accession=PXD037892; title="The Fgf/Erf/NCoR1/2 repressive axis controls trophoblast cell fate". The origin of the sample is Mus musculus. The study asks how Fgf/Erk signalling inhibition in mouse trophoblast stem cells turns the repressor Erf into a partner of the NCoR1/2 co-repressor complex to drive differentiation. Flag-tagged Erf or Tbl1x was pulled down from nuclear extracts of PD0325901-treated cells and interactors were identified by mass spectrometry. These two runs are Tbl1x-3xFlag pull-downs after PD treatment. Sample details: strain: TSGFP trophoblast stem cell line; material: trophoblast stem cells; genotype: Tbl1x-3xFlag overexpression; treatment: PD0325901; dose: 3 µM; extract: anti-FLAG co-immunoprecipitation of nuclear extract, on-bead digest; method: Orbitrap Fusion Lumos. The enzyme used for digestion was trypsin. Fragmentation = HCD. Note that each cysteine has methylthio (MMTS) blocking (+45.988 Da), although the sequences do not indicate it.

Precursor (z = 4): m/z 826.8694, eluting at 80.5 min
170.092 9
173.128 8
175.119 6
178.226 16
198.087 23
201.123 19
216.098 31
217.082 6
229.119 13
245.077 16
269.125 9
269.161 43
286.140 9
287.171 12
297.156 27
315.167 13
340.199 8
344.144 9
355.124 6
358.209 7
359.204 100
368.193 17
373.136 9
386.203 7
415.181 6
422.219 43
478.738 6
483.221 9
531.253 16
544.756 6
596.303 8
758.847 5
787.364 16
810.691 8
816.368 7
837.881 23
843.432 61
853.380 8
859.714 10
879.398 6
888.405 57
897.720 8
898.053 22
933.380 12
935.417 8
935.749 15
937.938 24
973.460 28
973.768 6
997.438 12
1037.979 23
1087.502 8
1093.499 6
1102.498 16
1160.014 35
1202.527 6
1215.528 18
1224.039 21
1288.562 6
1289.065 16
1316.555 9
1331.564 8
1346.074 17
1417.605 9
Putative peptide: GGTVADLDEQDEEAVTTGGKEDEDPSKGDPSR (near certain, 99%)
Modifications: none
Chemical formula: C132H210N38O61
Calculated monoisotopic mass: 3303.4499 Da
Precursor mass error: -0.4 ppm
Explained intensity: 85%
Protein's organism: Mus musculus
What each peak is: {"y1": 175.119, "y3": 359.204, "y5": 531.253, "y8": 843.432, "y8^2": 422.219, "y10": 1087.502, "y11": 1202.527, "y12": 1331.564, "y14^2": 758.847, "y15^2": 787.364, "y16^2": 837.881, "y17^2": 888.405, "y18^2": 937.938, "y19^2": 973.460, "y20^2": 1037.979, "y21^2": 1102.498, "y22^2": 1160.014, "y23^2": 1224.039, "y23^3": 816.368, "y24^2": 1288.562, "y25^2": 1346.074, "y25^3": 897.720, "y26^3": 935.417, "y28^3": 997.438, "b3": 216.098, "b4": 315.167, "b5": 386.203, "y17-H2O^2": 879.398, "y21-H2O^2": 1093.499, "y23-NH3^2": 1215.528, "b3-H2O": 198.087, "b4-H2O": 297.156, "b5-H2O": 368.193, "b6-H2O": 483.221, "b7-H2O": 596.303, "a4": 287.171, "a5": 358.209, "int. TV-CO": 173.128, "int. TV": 201.123, "int. DE-CO": 217.082, "int. DL": 229.119, "int. DE": 245.077, "int. VAD": 286.140, "int. DLD": 344.144, "int. DEQ-H2O": 355.124, "int. DEQ": 373.136, "int. ADLD": 415.181, "y25^3+i": 898.053, "y26^3+i": 935.749, "y24^2+i": 1289.065}